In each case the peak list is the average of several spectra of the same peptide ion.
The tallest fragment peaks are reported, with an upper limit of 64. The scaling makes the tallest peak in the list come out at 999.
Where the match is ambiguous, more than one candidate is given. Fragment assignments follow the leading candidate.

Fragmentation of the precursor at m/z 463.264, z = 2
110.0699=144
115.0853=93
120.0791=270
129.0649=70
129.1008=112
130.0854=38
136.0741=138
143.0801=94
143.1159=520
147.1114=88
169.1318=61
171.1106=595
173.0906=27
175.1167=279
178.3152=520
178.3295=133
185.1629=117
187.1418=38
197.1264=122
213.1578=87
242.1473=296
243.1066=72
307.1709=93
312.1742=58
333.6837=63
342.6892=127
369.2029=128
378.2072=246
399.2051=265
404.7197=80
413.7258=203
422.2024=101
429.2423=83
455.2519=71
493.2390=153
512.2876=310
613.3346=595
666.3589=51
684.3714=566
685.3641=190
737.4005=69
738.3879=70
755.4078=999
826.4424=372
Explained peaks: 110.0699 is H immonium, 115.0853 is AA-CO internal, 143.0801 is AA internal, 143.1159 is a2, 171.1106 is b2, 173.0906 is AT internal, 175.1167 is y1, 242.1473 is b3, 307.1709 is y5²⁺, 312.1742 is y2, 333.6837 is y6-H2O²⁺, 342.6892 is y6²⁺, 369.2029 is y7-H2O²⁺, 378.2072 is y7²⁺, 399.2051 is y3, 404.7197 is y8-H2O²⁺, 413.7258 is y8²⁺, 512.2876 is y4, 613.3346 is y5, 666.3589 is y6-H2O, 684.3714 is y6, 685.3641 is y6 isotope, 737.4005 is y7-H2O, 738.3879 is y7-NH3, 755.4078 is y7, 826.4424 is y8
Proposed peptide: VAAATLSHR - 0.99
Mods: none; Chemical formula: C39H68N14O12; Theoretical neutral mass: 924.5141 Da; Order not fixed by the main ion series: none

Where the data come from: Material from Escherichia coli was analysed. These are HCD spectra.